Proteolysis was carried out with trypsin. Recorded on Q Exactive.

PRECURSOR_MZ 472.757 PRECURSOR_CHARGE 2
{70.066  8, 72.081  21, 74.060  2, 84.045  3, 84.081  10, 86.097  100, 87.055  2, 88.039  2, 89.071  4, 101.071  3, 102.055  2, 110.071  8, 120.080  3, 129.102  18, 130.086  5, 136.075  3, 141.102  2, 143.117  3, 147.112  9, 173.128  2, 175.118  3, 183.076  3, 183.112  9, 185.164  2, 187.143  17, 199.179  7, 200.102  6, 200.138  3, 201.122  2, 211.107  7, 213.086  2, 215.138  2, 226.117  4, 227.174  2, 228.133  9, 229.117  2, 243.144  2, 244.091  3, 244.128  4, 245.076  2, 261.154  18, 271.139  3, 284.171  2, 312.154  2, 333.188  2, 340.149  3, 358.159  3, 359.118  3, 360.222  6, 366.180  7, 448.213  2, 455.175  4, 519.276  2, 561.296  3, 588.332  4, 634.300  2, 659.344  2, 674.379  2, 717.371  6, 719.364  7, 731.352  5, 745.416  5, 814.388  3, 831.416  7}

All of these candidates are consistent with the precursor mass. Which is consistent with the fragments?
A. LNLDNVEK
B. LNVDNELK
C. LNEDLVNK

LNEDLVNK, candidate C. Matches (b and y ions) = 4 for A, 4 for B and 7 for C.

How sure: 99%
Identified fragments: immonium V = 72.081, immonium E-H2O = 84.045, immonium K-NH3 = 84.081, immonium L/I = 86.097, immonium N = 87.055, immonium D = 88.039, immonium E = 102.055, y1-H2O = 129.102, y1-NH3 = 130.086, y1 = 147.112, a2 = 200.138, int DL-CO = 201.122, b2-NH3 = 211.107, b2 = 228.133, int DL = 229.117, y2-H2O = 243.144, int NE = 244.091, y2-NH3 = 244.128, int ED = 245.076, y2 = 261.154, b3-NH3 = 340.149, int EDL = 358.159, int NED = 359.118, y3 = 360.222, b4-NH3 = 455.175, y5 = 588.332, y6 = 717.371, y7-NH3 = 814.388, y7 = 831.416